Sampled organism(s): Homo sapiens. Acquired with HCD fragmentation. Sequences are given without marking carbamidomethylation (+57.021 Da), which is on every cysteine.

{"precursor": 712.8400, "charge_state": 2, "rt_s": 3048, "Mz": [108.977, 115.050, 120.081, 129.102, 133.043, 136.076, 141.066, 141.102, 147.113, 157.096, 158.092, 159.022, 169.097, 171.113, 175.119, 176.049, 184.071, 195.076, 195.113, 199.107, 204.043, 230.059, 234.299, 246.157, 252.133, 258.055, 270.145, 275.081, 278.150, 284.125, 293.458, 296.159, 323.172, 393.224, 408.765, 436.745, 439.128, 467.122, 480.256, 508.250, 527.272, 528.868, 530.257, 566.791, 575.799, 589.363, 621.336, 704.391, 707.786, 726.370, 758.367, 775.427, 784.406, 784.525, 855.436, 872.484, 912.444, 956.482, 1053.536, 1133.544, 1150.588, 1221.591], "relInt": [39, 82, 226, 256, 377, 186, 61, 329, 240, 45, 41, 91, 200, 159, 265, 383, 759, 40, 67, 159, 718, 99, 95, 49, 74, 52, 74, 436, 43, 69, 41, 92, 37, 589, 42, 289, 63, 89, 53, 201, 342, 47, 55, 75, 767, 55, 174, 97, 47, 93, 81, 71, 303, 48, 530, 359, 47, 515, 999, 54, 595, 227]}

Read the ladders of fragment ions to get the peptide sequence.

A neutral mass of 1423.665 Da follows from the precursor at m/z 712.8400 with charge 2+.

y-ion ladder, read starting at the C-terminus, from H2O plus a proton (19.018):
y1 175.119: +156.101 = R
y2 246.157: +71.038 = A
y3 393.224: +147.067 = F
y4 508.250: +115.026 = D
y5 621.336: +113.086 = L/I
y6 784.406: +163.070 = Y
y7 855.436: +71.030 = A
y8 956.482: +101.046 = T
y9 1053.536: +97.054 = P
y10 1150.588: +97.052 = P
Difference between MH+ and the last y ion: 274.08 = a mass that would fit C(+57.02) + N

b ions in order from the N-terminus, measured from a proton (1.007):
b1 204.043: +203.036 = C(+57.02) with the terminal +43.01
b2 275.081: +71.038 = A

This spectrum was matched to [Carbamyl]-CAPPTAYIDFAR, which has a computed mass of 1423.655 Da. The steps do not tell L from I, so the letters chosen there are not shown by the ladders.

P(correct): 0.90
Fragment annotation: 175.119: y1 | 246.157: y2 | 393.224: y3 | 508.250: y4 | 621.336: y5 | 784.406: y6 | 855.436: y7 | 956.482: y8 | 1053.536: y9 | 527.272: y9++ | 1150.588: y10 | 575.799: y10++ | 204.043: b1 | 275.081: b2 | 158.092: y1-NH3 | 566.791: y10-H2O++ | 176.049: a1 | 141.102: AP-CO internal | 169.097: AP internal | 171.113: PT-CO internal | 195.113: PP internal | 199.107: PT internal | 252.133: PTA-H2O internal | 270.145: PTA internal | 278.150: PPT-H2O internal | 296.159: PPT internal | 530.257: PPTAY internal | 120.081: Imm-F | 133.043: Imm-C(cam) | 136.076: Imm-Y